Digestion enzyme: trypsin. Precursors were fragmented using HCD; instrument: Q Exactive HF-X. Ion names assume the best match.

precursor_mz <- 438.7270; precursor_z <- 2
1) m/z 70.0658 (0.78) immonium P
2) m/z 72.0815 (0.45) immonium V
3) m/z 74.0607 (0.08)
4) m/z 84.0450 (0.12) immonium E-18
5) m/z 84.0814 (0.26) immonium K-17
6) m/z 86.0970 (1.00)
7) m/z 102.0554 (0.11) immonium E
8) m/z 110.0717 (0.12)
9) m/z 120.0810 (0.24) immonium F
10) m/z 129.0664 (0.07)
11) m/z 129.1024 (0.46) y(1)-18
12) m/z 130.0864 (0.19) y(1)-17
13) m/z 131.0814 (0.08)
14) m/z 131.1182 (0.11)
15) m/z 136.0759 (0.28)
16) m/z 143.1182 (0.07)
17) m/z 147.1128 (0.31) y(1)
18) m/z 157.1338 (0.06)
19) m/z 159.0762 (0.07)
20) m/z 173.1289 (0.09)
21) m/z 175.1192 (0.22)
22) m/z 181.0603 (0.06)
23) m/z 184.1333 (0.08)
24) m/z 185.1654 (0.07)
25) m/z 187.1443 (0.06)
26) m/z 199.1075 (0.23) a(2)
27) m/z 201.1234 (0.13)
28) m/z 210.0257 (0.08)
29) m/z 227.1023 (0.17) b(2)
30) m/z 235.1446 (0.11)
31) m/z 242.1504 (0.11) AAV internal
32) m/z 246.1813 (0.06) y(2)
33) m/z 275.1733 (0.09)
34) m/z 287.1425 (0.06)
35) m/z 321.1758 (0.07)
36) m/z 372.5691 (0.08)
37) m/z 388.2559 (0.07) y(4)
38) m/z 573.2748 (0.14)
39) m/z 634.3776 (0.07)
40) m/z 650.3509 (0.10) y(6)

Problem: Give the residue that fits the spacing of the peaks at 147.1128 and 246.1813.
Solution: They sit 99.0685 apart, and that matches valine (V) (residue mass 99.0684).

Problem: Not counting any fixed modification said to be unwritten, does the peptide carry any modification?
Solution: Negative.

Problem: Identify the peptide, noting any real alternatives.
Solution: PEFDAAVK
Conf.: 0.95
Runners-up: none in contention

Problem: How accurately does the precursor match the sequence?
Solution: We calculate m/z 438.7267, so the error is +0.6 ppm.